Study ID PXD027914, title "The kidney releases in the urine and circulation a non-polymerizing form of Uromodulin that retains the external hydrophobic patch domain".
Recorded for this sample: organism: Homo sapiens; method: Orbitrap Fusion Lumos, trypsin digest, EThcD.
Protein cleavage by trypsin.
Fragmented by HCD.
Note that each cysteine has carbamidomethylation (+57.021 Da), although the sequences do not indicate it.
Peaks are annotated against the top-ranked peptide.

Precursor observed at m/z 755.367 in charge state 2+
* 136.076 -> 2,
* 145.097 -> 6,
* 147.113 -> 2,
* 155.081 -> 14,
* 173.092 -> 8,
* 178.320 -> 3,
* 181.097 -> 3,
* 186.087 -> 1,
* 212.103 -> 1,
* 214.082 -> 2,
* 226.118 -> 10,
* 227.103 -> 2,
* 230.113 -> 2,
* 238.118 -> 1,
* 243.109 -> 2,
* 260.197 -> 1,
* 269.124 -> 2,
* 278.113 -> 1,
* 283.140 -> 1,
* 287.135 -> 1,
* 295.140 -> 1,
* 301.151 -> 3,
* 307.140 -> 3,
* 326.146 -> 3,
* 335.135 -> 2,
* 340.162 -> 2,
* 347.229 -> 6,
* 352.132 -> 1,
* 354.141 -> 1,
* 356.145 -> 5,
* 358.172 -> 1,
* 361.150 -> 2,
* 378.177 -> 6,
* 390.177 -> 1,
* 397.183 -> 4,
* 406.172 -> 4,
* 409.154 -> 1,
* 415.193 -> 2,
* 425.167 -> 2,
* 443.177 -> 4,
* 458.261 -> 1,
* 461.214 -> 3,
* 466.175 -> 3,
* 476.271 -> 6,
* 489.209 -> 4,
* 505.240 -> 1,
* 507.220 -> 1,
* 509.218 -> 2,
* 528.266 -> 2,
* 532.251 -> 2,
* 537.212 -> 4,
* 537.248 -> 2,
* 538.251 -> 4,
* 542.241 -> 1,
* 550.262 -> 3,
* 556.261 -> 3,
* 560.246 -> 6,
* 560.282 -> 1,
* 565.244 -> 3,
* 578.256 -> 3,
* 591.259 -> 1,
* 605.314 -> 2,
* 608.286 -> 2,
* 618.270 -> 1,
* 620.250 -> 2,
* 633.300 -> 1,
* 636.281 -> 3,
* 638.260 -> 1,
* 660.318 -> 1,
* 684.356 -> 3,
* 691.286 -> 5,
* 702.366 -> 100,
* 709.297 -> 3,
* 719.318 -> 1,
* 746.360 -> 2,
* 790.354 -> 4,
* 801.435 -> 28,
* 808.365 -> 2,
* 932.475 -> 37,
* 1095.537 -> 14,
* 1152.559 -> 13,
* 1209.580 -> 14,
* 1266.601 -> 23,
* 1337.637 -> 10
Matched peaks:
147.113,y1
260.197,y2
347.229,y3
476.271,y4
605.314,y5
702.366,y6
801.435,y7
932.475,y8
1095.537,y9
1152.559,y10
1209.580,y11
1266.601,y12
1337.637,y13
173.092,b2
301.151,b4
358.172,b5
415.193,b6
578.256,b7
709.297,b8
808.365,b9
458.261,y4-H2O
684.356,y6-H2O
660.318,y13-H2O++
155.081,b2-H2O
226.118,b3-H2O
283.140,b4-H2O
340.162,b5-H2O
397.183,b6-H2O
560.246,b7-H2O
691.286,b8-H2O
790.354,b9-H2O
145.097,a2
550.262,a7
746.360,precursor-H2O++
186.087,internal AGG
212.103,internal TAG-H2O
227.103,internal PE
230.113,internal TAG
243.109,internal AGGG
278.113,internal GGY
287.135,internal TAGG
335.135,internal GGGY
352.132,internal GYM
356.145,internal PEE
409.154,internal GGYM
443.177,internal PEES
556.261,internal PEESI
136.076,Imm-Y
Possible identities:
1. ATAGGGYMVPEESIK 99%
Mods: none
Explained intensity: 82%
Measured neutral mass: 1508.719 Da